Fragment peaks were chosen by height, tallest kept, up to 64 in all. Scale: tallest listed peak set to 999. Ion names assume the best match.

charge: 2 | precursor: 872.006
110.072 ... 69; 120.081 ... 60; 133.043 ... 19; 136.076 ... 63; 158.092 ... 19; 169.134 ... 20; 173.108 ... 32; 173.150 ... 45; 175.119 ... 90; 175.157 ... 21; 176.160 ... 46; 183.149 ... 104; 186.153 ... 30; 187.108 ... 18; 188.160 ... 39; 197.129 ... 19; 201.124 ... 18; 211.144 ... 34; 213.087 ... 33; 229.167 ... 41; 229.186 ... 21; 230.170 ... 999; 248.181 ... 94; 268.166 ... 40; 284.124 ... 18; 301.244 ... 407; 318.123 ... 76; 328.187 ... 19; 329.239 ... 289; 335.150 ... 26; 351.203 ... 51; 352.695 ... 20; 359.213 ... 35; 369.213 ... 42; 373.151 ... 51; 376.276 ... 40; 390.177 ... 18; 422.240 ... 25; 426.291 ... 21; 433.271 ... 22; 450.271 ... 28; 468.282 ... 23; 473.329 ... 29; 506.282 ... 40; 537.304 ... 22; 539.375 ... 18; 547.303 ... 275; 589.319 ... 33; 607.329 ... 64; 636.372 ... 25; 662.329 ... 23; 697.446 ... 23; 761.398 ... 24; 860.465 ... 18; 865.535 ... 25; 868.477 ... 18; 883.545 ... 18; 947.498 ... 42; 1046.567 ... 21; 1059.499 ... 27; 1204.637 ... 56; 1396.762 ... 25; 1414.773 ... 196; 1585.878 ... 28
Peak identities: 230.170 tag ion, 301.244 a1, 329.239 b1, 547.303 y4, 1414.773 y13, 175.119 y1, 318.123 y2-NH3, 1204.637 y11, 947.498 y8, 369.213 int(PIGT), 268.166 int(PIG), 335.150 y2, 1396.762 y13-H2O, 865.535 b7-H2O, 761.398 y6, 697.446 b5, 662.329 y5, 468.282 int(PIGTV), 1046.567 y9, 426.291 b2, 158.092 y1-NH3, 133.043 immonium C(cam), 328.187 int(VDL), 860.465 y7, 539.375 b3, 883.545 b7
Ranking:
1) (tmt)-VPIGTVSVVDLVC(cam)R (confidence 99%)
Modified residues: a TMT 6/10/11-plex tag on the N-terminus and carbamidomethylation on C13; Formula: C74[13C]4H136N19[15N]O22S; Explained intensity: 67%; Bond coverage: 11 of 13; Observed mass: 1741.997 Da; Residues whose order the peaks leave open: G4-T5, L11-V12

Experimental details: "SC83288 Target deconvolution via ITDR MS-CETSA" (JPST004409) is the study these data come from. Sample organism: Plasmodium falciparum. Conditions of this sample: run type: fraction series; material: live cells; treatment: SC83288 dose series and vehicle (DMSO); thermal challenge temperature: 37 °C; TMT channels: 10-point SC83288 concentration range and DMSO; fraction: 8. For digestion, trypsin was used. Tandem mass spectra were obtained on Q Exactive by means of HCD fragmentation.